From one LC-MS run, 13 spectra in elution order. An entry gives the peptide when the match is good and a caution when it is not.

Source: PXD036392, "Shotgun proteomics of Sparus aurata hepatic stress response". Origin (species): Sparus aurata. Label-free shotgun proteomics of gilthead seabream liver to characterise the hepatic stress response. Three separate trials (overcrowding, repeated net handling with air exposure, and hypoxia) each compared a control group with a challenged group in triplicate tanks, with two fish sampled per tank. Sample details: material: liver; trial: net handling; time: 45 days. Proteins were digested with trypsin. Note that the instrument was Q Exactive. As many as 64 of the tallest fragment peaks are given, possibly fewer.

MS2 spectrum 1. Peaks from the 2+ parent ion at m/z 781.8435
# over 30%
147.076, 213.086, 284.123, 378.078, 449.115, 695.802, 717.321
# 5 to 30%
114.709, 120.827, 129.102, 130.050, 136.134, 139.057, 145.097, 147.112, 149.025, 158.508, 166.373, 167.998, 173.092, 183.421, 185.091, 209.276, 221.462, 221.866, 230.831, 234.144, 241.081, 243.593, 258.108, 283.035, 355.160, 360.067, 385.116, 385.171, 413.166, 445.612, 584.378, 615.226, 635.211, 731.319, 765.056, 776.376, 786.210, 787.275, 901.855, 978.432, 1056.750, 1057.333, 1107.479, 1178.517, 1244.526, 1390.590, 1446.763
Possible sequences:
1. TAPDAESDGDKVTEQ (very strong, 99%)
Mods: none
Stretches of unproven order: P3-D4, S7-D8, G9-E14
Peak assignments: 130.050 [y1-NH3], 145.097 [a2], 147.076 [y1], 173.092 [b2], 258.108 [y2-H2O], 284.123 [APD internal], 355.160 [APDA internal], 385.171 [b4], 413.166 [PDAE internal], 615.226 [PDAESD internal], 695.802 [y13++], 731.319 [y14++], 776.376 [y7], 978.432 [y9], 1107.479 [y10], 1178.517 [y11], 1390.590 [y13]

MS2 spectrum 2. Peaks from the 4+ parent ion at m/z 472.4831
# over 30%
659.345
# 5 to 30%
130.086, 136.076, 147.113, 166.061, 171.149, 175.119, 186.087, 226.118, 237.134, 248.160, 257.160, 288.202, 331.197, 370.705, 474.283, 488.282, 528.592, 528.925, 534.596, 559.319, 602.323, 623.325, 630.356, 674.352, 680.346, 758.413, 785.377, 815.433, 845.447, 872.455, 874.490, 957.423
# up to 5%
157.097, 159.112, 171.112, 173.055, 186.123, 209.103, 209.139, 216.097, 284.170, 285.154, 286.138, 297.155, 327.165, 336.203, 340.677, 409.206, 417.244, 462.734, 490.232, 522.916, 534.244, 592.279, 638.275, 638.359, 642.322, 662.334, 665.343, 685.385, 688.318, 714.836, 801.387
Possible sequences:
1. IGDPLDRSTDHGPQNHK (strong, 90%)
Mods: none
Stretches of unproven order: I1-G2, P4-D10, P13-N15
Peak assignments: 130.086 [y1-NH3], 147.113 [y1], 171.112 [b2], 284.170 [y2], 286.138 [b3], 340.677 [y6++], 409.206 [y7++], 534.596 [y14+++], 623.325 [y5], 680.346 [y6], 801.387 [y14++]

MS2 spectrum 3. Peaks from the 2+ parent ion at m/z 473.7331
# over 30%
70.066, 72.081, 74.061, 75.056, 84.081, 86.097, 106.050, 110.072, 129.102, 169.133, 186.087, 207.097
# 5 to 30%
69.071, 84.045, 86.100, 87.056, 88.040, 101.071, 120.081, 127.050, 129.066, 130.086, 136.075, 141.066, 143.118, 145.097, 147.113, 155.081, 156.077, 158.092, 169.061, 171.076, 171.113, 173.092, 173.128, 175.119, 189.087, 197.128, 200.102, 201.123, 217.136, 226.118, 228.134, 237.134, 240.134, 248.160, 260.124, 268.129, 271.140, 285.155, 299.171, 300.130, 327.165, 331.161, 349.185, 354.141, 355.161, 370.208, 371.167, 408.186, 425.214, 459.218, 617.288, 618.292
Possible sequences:
1. GQNAVQAATS (very strong, 99%)
Mods: none
Stretches of unproven order: G1-Q2, V5-A8
Peak assignments: 72.081 [Imm-V], 74.061 [Imm-T], 84.045 [Imm-Q-NH3], 87.056 [Imm-N], 88.040 [y1-H2O], 101.071 [Imm-Q], 106.050 [y1], 158.092 [a2], 169.061 [b2-NH3], 186.087 [b2], 189.087 [y2-H2O], 207.097 [y2], 260.124 [y3-H2O], 271.140 [QAA internal], 285.155 [NAV internal], 299.171 [AVQ internal], 300.130 [b3], 331.161 [y4-H2O], 354.141 [b4-NH3], 370.208 [AVQA internal], 371.167 [b4], 459.218 [y5-H2O]

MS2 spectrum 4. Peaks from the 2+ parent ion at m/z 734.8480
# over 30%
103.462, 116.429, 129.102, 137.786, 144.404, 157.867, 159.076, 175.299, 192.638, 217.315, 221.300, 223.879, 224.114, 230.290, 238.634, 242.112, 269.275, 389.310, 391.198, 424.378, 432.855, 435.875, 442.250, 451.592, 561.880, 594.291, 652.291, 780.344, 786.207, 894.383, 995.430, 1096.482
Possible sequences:
1. TGTLTTNQMSVC(+57.02)R (very strong, 99%)
Mods: carbamidomethylation on C12
Stretches of unproven order: T1-G2, T3-L4, M9-R13
Peak assignments: 159.076 [b2], 242.112 [b3-H2O], 652.291 [y5], 780.344 [y6], 894.383 [y7], 995.430 [y8], 1096.482 [y9]

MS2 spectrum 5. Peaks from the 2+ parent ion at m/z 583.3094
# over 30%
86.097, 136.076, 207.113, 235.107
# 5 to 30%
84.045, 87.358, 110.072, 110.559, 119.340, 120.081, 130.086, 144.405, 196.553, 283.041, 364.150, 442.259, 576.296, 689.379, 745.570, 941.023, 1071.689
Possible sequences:
1. YAEILEQTAK (strong, 90%)
Mods: none
Stretches of unproven order: Y1-A2, E6-K10
Peak assignments: 84.045 [Imm-E-H2O], 86.097 [Imm-L/I], 130.086 [y1-NH3], 136.076 [Imm-Y], 207.113 [a2], 235.107 [b2], 364.150 [b3], 576.296 [y5], 689.379 [y6]

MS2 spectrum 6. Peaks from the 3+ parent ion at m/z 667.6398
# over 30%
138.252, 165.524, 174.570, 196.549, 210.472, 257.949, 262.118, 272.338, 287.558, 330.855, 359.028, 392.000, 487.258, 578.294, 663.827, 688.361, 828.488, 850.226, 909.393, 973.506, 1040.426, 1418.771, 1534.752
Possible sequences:
1. THPELTDDMLC(+57.02)AGDLAGGK (weak, 60%)
Peak assignments: 578.294 [b5], 688.361 [y8], 909.393 [b8], 1040.426 [b9]

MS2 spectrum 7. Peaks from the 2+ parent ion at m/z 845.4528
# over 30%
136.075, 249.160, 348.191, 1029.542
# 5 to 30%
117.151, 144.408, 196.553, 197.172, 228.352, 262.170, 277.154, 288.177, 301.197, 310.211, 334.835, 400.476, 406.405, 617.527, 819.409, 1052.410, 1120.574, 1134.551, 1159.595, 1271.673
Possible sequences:
1. YLAALEPIVSDEELK (strong, 90%)
Mods: none
Stretches of unproven order: Y1-L2, L5-E6, P7-I8, V9-K15
Peak assignments: 136.075 [Imm-Y], 249.160 [a2], 277.154 [b2], 310.211 [PIV internal], 348.191 [b3], 819.409 [y7], 1029.542 [y9], 1271.673 [y11]

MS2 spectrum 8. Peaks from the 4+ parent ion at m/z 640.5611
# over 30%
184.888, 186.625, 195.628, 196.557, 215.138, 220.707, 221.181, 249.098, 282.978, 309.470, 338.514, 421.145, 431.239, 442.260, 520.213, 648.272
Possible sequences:
1. (-17.03)-QHDGVQIESPLHTVDFLNDFHK (weak, 60%)
Peak assignments: 249.098 [b2], 421.145 [b4], 431.239 [y3], 520.213 [b5], 648.272 [b6]

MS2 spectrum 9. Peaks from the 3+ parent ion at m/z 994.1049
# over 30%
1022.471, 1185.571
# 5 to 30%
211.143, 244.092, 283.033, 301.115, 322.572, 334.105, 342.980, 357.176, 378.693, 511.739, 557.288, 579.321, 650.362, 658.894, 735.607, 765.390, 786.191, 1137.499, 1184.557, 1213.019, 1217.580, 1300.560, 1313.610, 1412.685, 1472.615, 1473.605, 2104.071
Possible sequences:
1. SLYNEELVSMDVQGDYDPC(+57.02)DASGFIR (strong, 90%)
Mods: carbamidomethylation on C19
Stretches of unproven order: S1-Q13, G14-D15, P18-C19, S22-R26
Peak assignments: 244.092 [NE internal], 301.115 [QGD internal], 334.105 [SMD internal], 511.739 [y9++], 579.321 [y5], 650.362 [y6], 765.390 [y7], 1022.471 [y9], 1137.499 [y10], 1300.560 [y11], 1472.615 [y13]

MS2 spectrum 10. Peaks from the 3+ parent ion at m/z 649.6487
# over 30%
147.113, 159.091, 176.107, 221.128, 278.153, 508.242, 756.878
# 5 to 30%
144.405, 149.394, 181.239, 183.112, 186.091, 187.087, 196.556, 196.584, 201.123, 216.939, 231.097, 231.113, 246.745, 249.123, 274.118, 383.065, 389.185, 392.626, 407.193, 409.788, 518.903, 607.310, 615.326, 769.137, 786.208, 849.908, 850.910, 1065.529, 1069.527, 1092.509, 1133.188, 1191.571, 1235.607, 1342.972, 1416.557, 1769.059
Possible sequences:
1. FTADFRDLTSWVTEMK (strong, 90%)
Mods: none
Stretches of unproven order: F1-T2, A3-D4, F5-W11
Peak assignments: 147.113 [y1], 159.091 [Imm-W], 183.112 [VT-H2O internal], 201.123 [VT internal], 221.128 [a2], 231.097 [TE internal], 231.113 [b2-H2O], 249.123 [b2], 274.118 [SW internal], 278.153 [y2], 389.185 [y3-H2O], 407.193 [y3], 508.242 [y4], 607.310 [y5], 756.878 [y12++], 849.908 [y14++], 1191.571 [y10-H2O]

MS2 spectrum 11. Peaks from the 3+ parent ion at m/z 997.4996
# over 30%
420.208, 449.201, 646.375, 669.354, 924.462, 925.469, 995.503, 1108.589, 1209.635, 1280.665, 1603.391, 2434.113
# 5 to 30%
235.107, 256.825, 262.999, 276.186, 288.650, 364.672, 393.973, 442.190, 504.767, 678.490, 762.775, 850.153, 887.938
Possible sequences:
1. FSVDIKPTNEVSEYTATIAYDLLSEGK (strong, 90%)
Mods: none
Stretches of unproven order: F1-S2, V3-D4, I5-T15, Y20-D21, S24-K27
Peak assignments: 235.107 [b2], 420.208 [y4], 442.190 [PTNE internal], 449.201 [b4], 646.375 [y6], 924.462 [y8], 995.503 [y9], 1108.589 [y10], 1209.635 [y11], 1280.665 [y12]

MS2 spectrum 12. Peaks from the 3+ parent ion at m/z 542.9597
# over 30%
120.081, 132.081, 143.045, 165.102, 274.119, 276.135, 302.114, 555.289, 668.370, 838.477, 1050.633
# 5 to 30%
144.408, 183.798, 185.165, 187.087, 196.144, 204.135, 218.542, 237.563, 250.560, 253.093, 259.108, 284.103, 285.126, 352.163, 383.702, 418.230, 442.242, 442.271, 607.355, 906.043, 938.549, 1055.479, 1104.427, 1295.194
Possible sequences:
1. DWFQLVGLIHDVGK (very strong, 99%)
Mods: none
Stretches of unproven order: D1-W2, F3-Q4, L5-V6, G7-L8, D11-V12, G13-K14
Peak assignments: 120.081 [Imm-F], 204.135 [y2], 253.093 [HD internal], 274.119 [a2], 276.135 [FQ internal], 284.103 [b2-H2O], 302.114 [b2], 352.163 [HDV internal], 418.230 [y4], 555.289 [y5], 668.370 [y6], 838.477 [y8], 1050.633 [y10]

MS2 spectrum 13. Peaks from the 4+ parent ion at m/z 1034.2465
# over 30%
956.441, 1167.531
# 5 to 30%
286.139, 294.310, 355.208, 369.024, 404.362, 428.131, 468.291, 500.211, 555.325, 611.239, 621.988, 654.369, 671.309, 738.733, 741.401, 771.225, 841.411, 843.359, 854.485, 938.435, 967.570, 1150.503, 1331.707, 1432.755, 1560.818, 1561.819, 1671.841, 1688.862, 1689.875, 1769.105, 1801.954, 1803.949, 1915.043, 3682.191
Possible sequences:
1. LGDLRGDNDPNC(+57.02)TYEGDNNVLLQQTSNYLLSWLHAK (strong, 90%)
Mods: carbamidomethylation on C12
Stretches of unproven order: L1-D3, L4-R5, G6-N8, P10-N11, C12-V20, S26-Y28, H34-K36
Peak assignments: 286.139 [b3], 355.208 [y3], 468.291 [y4], 555.325 [b5], 654.369 [y5], 741.401 [y6], 841.411 [b8], 854.485 [y7], 938.435 [b9-H2O], 956.441 [b9], 967.570 [y8], 1150.503 [b11-NH3], 1167.531 [b11], 1331.707 [y11], 1432.755 [y12], 1560.818 [y13], 1561.819 [y13 M+1], 1671.841 [y14-NH3], 1688.862 [y14], 1689.875 [y14 M+1], 1801.954 [y15], 1915.043 [y16]